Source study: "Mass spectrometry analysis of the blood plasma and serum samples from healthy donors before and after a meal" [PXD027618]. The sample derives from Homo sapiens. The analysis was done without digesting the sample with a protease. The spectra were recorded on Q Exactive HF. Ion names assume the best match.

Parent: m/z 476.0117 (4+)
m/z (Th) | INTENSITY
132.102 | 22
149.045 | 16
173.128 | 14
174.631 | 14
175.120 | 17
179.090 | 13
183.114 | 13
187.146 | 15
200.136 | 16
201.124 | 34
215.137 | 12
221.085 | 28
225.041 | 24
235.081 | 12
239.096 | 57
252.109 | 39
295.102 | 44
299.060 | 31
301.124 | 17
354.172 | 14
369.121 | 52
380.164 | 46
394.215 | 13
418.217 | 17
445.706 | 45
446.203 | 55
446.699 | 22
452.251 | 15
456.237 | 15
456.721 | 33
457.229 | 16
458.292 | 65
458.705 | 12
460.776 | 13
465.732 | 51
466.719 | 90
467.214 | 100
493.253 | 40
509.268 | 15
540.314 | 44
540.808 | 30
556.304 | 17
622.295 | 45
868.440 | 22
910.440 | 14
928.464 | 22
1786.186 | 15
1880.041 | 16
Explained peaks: 132.102 y1, 540.314 y9 2+, 252.109 b2, 380.164 b3, 493.253 b4, 622.295 b5, 235.081 b2-NH3
Plausible peptides:
1. NHQLEVTPKNEHKTIL, fairly confident, 90%
Theoretical neutral mass: 1900.0167 Da
Error: +0.5 ppm
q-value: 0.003
Species: Homo sapiens
Precursor neutral mass: 1900.018 Da
Order not shown by the fragments: N1-H2, V6-T7, P8-I15